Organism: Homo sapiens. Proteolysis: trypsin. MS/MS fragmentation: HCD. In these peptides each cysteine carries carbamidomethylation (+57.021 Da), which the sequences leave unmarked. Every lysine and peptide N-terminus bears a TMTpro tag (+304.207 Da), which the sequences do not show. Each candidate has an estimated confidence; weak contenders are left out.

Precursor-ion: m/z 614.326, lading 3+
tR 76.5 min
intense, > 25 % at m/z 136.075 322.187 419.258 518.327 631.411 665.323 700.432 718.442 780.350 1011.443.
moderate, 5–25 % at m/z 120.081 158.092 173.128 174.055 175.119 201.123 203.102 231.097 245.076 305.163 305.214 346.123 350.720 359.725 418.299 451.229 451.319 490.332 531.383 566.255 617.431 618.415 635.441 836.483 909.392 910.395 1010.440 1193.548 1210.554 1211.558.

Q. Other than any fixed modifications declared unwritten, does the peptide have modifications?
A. No, there is none to report.

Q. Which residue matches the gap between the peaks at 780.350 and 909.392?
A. They sit 129.042 apart, and that matches glutamate (E) (residue mass 129.043).

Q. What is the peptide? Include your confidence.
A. NVISLTEDVDEFR
Estimated probability: 0.99

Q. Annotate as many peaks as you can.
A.
518.33	b2
419.26	b1
700.43	b4-H2O
322.19	y2
718.44	b4
631.41	b3
780.35	y6
665.32	y5
1011.44	y8 M+1
490.33	a2
451.23	y3
175.12	y1
1010.44	y8
910.40	y7 M+1
909.39	y7
173.13	internal IS-CO
566.26	y4
120.08	imm F
1210.55	y10
245.08	internal ED
203.10	internal TE-CO
201.12	internal IS
346.12	internal TED
158.09	y1-NH3
305.16	y2-NH3
231.10	internal TE
305.21	intact tag

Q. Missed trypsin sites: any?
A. Zero.

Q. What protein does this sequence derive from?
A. Integrin beta-4 (ITGB4, P16144), residues 205 to 217.

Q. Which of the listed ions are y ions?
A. y1, y2, y3, y4, y5, y6, y7, y8 and y10.